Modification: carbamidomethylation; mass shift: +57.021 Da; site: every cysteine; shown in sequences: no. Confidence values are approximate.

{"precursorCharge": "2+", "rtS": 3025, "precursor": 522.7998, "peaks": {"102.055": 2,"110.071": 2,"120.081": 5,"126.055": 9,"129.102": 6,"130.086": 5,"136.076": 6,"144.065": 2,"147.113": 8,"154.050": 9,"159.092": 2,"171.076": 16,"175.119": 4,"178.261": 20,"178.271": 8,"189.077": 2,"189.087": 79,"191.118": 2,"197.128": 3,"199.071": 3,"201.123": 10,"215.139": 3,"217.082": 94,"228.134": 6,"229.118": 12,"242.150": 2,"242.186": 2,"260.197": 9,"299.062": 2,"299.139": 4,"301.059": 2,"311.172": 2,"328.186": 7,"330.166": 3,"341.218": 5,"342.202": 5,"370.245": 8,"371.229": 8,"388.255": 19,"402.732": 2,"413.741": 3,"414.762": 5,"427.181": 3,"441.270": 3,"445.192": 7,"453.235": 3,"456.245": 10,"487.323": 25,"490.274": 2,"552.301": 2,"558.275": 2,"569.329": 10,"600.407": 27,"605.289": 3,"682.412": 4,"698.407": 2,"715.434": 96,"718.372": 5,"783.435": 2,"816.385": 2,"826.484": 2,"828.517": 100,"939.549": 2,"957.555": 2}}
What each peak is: 147.113 is y1+ +K; 260.197 is y2+ +I; 388.255 is y3+ +Q; 487.323 is y4+ +V; 600.407 is y5+ +L; 715.434 is y6+ +D; 828.517 is y7+ +I; 414.762 is y7++; 957.555 is y8+ +E; 217.082 is b2+ +SE; 330.166 is b3+ +I; 445.192 is b4+ +D; 558.275 is b5+ +L; 129.102 is y1-H2O+; 130.086 is y1-NH3+; 242.186 is y2-H2O+; 370.245 is y3-H2O+; 371.229 is y3-NH3+; 698.407 is y6-NH3+; 939.549 is y8-H2O+; 199.071 is b2-H2O+; 427.181 is b4-H2O+; 189.087 is a2+; 201.123 is int ID-CO; 228.134 is int VQ; 229.118 is int ID; 242.150 is int QI; 328.186 is int DLV; 341.218 is int LVQ; 342.202 is int IDL; 441.270 is int IDLV; 456.245 is int DLVQ; 102.055 is imm E
Rank 1: SEIDLVQIK, 99%
Modifications: none; Molecular formula: C46H81N11O16; Theoretical neutral mass: 1043.5863 Da; Error: -1.2 ppm; Bond coverage: 8 of 8; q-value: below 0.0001; Neutral mass: 1043.585 Da; Order taken from the database: none

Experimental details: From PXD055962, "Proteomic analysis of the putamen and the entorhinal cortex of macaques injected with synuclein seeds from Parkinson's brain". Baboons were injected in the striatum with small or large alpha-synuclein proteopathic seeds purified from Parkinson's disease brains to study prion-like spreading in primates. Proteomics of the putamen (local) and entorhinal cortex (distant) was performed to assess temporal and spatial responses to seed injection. Recorded for this sample: organism: Papio (baboon). Protease: trypsin. The spectra come from Orbitrap Fusion Lumos, and fragmentation was by HCD.